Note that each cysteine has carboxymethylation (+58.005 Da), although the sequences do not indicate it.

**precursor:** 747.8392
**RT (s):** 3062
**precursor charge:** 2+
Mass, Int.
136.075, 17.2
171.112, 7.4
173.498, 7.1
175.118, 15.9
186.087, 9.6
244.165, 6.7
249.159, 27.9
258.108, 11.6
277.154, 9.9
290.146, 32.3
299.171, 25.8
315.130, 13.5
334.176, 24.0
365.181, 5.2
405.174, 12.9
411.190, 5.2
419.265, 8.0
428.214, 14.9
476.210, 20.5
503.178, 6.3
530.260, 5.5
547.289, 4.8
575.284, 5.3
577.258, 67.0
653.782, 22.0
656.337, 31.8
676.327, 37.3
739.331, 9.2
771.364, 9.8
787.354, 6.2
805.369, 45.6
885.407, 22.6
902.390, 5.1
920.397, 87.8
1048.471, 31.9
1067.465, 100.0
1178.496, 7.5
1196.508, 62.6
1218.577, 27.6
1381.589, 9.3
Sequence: LGQEFDEVTADDR (confidence 0.99)
PTMs: none | Theoretical neutral mass: 1493.6634 Da | Bonds covered: 12 of 12 | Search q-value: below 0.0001 | Precursor neutral mass: 1493.664 Da | Stretches of unproven order: none
Matched peaks:
- 175.118: y1
- 290.146: y2
- 405.174: y3
- 476.210: y4
- 577.258: y5
- 676.327: y6
- 805.369: y7
- 920.397: y8
- 1067.465: y9
- 1196.508: y10
- 1381.589: y12
- 171.112: b2
- 299.171: b3
- 428.214: b4
- 575.284: b5
- 787.354: y7-H2O
- 902.390: y8-H2O
- 1178.496: y10-H2O
- 653.782: y11-H2O^2+
- 411.190: b4-NH3
- 547.289: a5
- 739.331: precursor-NH3^2+
- 186.087: GQ internal
- 258.108: QE internal
- 315.130: GQE internal
Further peaks fit a co-eluting peptide: YLGLYNDPNSNPK (2+, m/z 747.86): y2 244.165, b2 277.154, b3 334.176, y6 656.337, y7 771.364, y8 885.407, y9 1048.471, y11 1218.577

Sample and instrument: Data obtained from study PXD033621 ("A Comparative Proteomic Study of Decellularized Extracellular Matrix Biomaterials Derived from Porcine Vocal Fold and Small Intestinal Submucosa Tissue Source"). The biological source of the sample is Sus scrofa. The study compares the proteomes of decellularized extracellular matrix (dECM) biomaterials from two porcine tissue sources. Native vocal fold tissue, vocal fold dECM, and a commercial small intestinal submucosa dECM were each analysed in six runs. The sample: material: vocal fold; treatment: native (not decellularized). Digestion protease: trypsin. Measured on Orbitrap Fusion.